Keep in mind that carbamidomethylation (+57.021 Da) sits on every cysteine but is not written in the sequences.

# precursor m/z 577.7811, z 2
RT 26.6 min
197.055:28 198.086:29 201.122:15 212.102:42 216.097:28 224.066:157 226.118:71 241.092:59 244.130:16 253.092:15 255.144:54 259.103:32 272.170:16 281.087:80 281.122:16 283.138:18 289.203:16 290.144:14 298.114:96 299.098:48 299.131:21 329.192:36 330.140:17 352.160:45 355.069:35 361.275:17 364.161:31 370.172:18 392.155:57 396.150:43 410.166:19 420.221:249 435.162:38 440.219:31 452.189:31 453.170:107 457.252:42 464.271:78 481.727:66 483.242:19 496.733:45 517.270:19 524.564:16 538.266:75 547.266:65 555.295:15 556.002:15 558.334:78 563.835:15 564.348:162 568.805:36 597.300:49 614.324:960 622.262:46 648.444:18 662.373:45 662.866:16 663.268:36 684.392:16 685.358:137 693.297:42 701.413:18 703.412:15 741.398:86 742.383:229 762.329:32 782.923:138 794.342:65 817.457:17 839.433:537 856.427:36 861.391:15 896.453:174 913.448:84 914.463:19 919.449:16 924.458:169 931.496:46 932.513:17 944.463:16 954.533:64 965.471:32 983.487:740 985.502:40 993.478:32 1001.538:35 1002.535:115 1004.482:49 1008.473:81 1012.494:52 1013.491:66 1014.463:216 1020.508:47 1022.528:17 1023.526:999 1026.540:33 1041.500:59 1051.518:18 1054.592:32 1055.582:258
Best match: [Carbamyl]-QSGPGAPNLDR
Conf.: 99%
Chemical formula: C46H75N17O18 | Protein: Protein transport protein Sec16A (SEC16A, O15027) | Precursor neutral mass: 1153.548 Da | Stretches of unproven order: N8-L9, D10-R11
Annotation:
290.144 → y2
517.270 → y4
614.324 → y5
685.358 → y6
742.383 → y7
839.433 → y8
420.221 → y8(2+)
896.453 → y9
983.487 → y10
259.103 → b2
597.300 → y5-NH3
440.219 → y9-NH3(2+)
965.471 → y10-H2O
483.242 → y10-H2O(2+)
241.092 → b2-H2O
298.114 → b3-H2O
299.098 → b3-NH3
396.150 → b4-NH3
452.189 → b5-H2O
453.170 → b5-NH3
212.102 → int(PN)
226.118 → int(PGA)
283.138 → int(APN)
299.131 → int(SGPG)

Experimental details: Source organism: Homo sapiens. Sample details: strain: BT-474; material: cultured breast cancer cells; extract: full proteome, hydrophilic strong anion exchange fractionation; fraction: 4. Proteins were subjected to digestion with trypsin. Acquired with HCD fragmentation.